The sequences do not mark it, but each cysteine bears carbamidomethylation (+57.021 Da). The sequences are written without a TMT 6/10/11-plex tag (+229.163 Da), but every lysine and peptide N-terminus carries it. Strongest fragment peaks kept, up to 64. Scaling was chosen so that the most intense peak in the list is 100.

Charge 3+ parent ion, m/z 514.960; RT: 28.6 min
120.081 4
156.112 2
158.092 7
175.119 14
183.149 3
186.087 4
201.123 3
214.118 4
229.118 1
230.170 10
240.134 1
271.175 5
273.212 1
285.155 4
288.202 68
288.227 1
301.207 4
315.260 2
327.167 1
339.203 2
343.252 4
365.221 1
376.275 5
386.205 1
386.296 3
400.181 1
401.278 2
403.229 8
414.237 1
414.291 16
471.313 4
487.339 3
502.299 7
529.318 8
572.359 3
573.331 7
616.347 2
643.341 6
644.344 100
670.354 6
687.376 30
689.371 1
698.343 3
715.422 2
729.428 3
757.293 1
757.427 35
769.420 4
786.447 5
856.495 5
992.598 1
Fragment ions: {"175.119": "y1 +R", "288.202": "y2 +I", "403.229": "y3 +D", "502.299": "y4 +V", "573.331": "y5 +A", "687.376": "y6 +N", "786.447": "y7 +V", "343.252": "b1 +L", "414.291": "b2 +A", "529.318": "b3 +D", "644.344": "b4 +D", "757.427": "b5 +I", "856.495": "b6 +V", "158.092": "y1-17", "271.175": "y2-17", "386.205": "y3-17", "670.354": "y6-17", "769.420": "y7-17", "315.260": "a1", "386.296": "a2", "616.347": "a4", "729.428": "a5", "186.087": "int(NA)", "201.123": "int(DI-28)", "214.118": "int(VN)", "229.118": "int(DI)", "285.155": "int(VNA)", "400.181": "int(NAVD)", "230.170": "cleaved tag"}
Best candidate: LADDIVNAVDIR
Reliability: 99%
PTMs: only the fixed ones; Chemical formula: C64[13C]4H116N17[15N]O22; Backbone bonds with an ion: 11 of 11; Measured neutral mass: 1541.858 Da; Residues the ladder does not order: none

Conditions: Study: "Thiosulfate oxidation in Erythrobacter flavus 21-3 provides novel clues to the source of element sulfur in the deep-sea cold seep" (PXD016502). Sample source (organism): Qipengyuania flava. The study asks how the cold-seep bacterium Erythrobacter flavus 21-3, which lacks the Sox complex, oxidises thiosulfate and makes zero-valent sulfur. TMT proteomics compared cells grown in 2216E medium with or without 40 mM thiosulfate, harvested at 18 h and 36 h, in three biological replicates. Candidate genes were then tested with knockout mutants. Sample conditions: strain: 21-3; genome: CP032228; material: cells; genotype: wild type; medium: 2216E marine broth in artificial seawater. Digestion enzyme: trypsin. Note that the data were acquired on Q Exactive Plus with HCD fragmentation.